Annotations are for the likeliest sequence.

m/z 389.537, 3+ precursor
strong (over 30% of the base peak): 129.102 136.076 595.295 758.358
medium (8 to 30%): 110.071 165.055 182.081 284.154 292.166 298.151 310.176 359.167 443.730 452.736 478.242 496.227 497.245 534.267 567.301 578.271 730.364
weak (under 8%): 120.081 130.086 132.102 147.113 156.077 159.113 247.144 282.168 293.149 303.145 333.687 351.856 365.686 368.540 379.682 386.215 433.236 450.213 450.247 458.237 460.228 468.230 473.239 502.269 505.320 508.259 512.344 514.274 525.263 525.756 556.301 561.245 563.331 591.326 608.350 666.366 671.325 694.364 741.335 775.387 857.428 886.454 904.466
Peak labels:
182.081,y1 +Y
310.176,y2 +K
473.239,y3 +Y
433.236,y6++ +RHV
534.267,y8++ +SD
458.237,b4
595.295,b5 +H
298.151,b5++
694.364,b6 +V
857.428,b7 +Y
292.166,y2-H2O
293.149,y2-NH3
525.263,y8-H2O++
525.756,y8-NH3++
578.271,b5-NH3
159.113,a2
567.301,a5
666.366,a6
359.167,SDR internal
496.227,SDRH internal
508.259,DRHV internal
556.301,RHVY internal
110.071,imm. H
136.076,imm. Y
Interpretation: VSDRHVYKY (confidence 99%)
Calculated mass: 1165.5880 Da
Backbone bonds with an ion: 7 of 8
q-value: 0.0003
Precursor neutral mass: 1165.589 Da

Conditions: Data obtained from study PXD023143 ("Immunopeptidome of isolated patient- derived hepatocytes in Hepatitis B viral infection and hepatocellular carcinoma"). Species sampled: Homo sapiens. Sample details: extract: HLA-I bound peptides (immunoprecipitation). Measurement was carried out with no protease digestion. Acquired on Orbitrap Fusion Lumos with HCD.